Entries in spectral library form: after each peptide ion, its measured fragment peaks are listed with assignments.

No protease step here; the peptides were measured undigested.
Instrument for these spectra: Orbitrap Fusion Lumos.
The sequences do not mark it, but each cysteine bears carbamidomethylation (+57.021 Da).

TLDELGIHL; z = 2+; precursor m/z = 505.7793
(101.071,32)
(110.071,58) imm H
(120.080,17)
(129.102,203)
(136.075,17)
(141.102,18)
(142.122,14)
(143.118,67)
(169.097,11)
(169.133,17)
(187.144,933) a2
(197.128,16) b2-H2O
(200.139,21)
(201.123,12) internal LD-CO
(215.138,137) b2
(217.081,13) internal DE-CO
(226.154,32)
(229.118,25) internal LD
(245.076,35) internal DE
(251.150,38) y2-H2O
(257.196,12)
(269.160,390) y2
(308.171,25) internal GIH
(312.154,14) b3-H2O
(330.164,65) b3
(358.160,33) internal LDE
(382.243,34) y3
(415.180,74) internal DELG
(421.254,38) y4-H2O
(439.265,147) y4
(445.301,17)
(459.206,25) b4
(496.323,11)
(500.269,10)
(512.712,10)
(517.695,14)
(528.264,29)
(538.193,12)
(541.840,12)
(550.298,17)
(552.349,136) y5
(560.273,15)
(560.436,16)
(612.836,13)
(637.329,54)
(663.380,55) y6-H2O
(665.324,147)
(681.391,127) y6
(683.331,19)
(750.413,12)
(778.406,96) y7-H2O
(796.418,1000) y7
(806.402,10)
(909.502,89) y8
Reliability: 99%

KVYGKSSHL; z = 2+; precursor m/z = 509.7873
(101.107,15) a1
(129.102,652)
(136.075,119) imm Y
(166.053,111)
(182.081,28)
(183.149,65)
(200.139,17)
(200.175,23) a2
(210.159,26) b2-H2O
(211.143,28) b2-NH3
(226.154,65)
(228.170,63) b2
(239.101,22)
(247.143,27)
(265.117,17)
(269.160,79) y2
(329.115,61)
(356.192,45) y3
(391.232,20) b3
(419.765,48)
(443.223,60) y4
(496.322,22)
(497.244,25)
(500.734,31)
(500.781,38) precursor-H2O++
(561.261,14)
(571.318,23) y5
(610.329,19) y6-H2O
(628.339,184) y6
(632.314,35)
(642.297,17)
(660.308,154)
(671.307,32)
(678.317,56)
(689.319,141)
(692.353,28)
(710.428,44)
(731.379,19)
(739.387,24)
(750.412,15) b7
(759.375,73)
(773.392,78) y7-H2O
(777.386,33)
(779.384,36)
(791.402,913) y7
(806.374,22)
(824.387,85)
(835.355,15)
(842.449,28)
(852.383,83)
(854.418,99)
(859.476,61) a8
(870.446,30) b8-NH3
(872.459,27) y8-H2O
(887.466,162) b8
(890.470,366) y8
(905.483,334)
(936.410,36)
(953.433,38)
(971.465,24)
(972.559,41)
(1001.538,173)
(1017.478,405)
(1018.563,1000) precursor
Reliability: 99%

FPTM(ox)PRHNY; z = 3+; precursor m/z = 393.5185
(103.054,26)
(104.070,18)
(110.071,33) imm H
(120.080,1000) imm F
(129.102,59)
(136.075,215) imm Y
(157.097,29)
(161.002,53)
(165.054,29)
(171.112,86) internal PT-CO
(181.097,38) internal PT-H2O
(182.080,36) y1
(199.107,66) internal PT
(214.053,29)
(217.133,17) a2
(221.005,351)
(237.087,19)
(243.154,40)
(249.090,18) internal TM(ox)
(262.070,25)
(272.185,16)
(279.097,25) y2-NH3
(296.123,26) y2
(314.991,157)
(323.162,19)
(328.131,26)
(425.702,35)
(433.181,29) y3
(485.799,17)
(505.265,22) internal PRHN
(506.244,48)
(507.306,26)
(523.271,42)
(535.296,29)
(589.282,30) y4
(599.295,16) internal PTM(ox)PR
(639.301,16)
(644.358,30)
(653.282,18)
(669.308,50) y5-NH3
(672.355,48)
(686.335,461) y5
(690.330,29)
(707.354,16)
(708.357,51)
(736.355,88) internal PTM(ox)PRH
(752.343,23)
(754.326,58)
(769.371,219) y6-CH4SO
(771.358,49)
(804.402,67)
(833.366,178) y6
(851.380,165)
(853.394,24)
(868.408,88)
(870.418,349) y7-CH4SO
(880.402,60)
(934.417,255) y7
(944.403,33)
(946.515,16)
(949.458,25)
(967.470,186) y8-CH4SO
(986.449,39)
(1031.469,142) y8
Reliability: 99%